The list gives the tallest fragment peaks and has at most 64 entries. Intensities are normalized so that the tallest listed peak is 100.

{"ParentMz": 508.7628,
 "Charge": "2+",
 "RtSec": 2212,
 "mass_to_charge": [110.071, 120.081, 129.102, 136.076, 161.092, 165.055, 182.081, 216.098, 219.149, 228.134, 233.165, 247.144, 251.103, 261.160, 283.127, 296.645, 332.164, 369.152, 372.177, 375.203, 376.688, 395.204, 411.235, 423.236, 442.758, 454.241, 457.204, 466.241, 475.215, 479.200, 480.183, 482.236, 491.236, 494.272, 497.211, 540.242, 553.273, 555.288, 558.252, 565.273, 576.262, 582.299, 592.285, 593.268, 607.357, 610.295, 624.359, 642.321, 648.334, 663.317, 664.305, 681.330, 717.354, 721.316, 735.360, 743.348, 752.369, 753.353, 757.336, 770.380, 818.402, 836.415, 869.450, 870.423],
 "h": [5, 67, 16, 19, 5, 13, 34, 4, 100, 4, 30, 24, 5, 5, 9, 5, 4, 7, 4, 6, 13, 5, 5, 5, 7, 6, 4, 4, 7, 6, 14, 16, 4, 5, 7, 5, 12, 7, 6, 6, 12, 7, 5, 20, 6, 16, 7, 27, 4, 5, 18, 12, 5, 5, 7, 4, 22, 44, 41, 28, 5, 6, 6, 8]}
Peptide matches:
#1 FVQSGSHLAA [99%]
Precursor mass error: +2.3 ppm
Bonds covered: 7 of 9
From protein: Catalase (CAT, P04040)
Protein positions: 512-521
Organism: Homo sapiens
Neutral mass: 1015.511 Da
Stretches of unproven order: G5-S6
Ion assignments:
110.071,imm(H)
120.081,imm(F)
161.092,y2
216.098,QS internal
219.149,a2
228.134,VQ internal
247.144,b2
369.152,SGSH internal
372.177,b7^2+
375.203,b3
376.688,y8-H2O^2+
395.204,GSHL internal
411.235,y4
555.288,y6
642.321,y7
743.348,b7
752.369,y8-H2O
753.353,y8-NH3
770.380,y8
869.450,y9

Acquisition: Sample: Homo sapiens. Sample details: extract: HLA-I bound peptides (immunoprecipitation). No protease digestion was performed before the peptides were measured. Fragmentation was carried out by HCD, with Orbitrap Fusion Lumos as the instrument.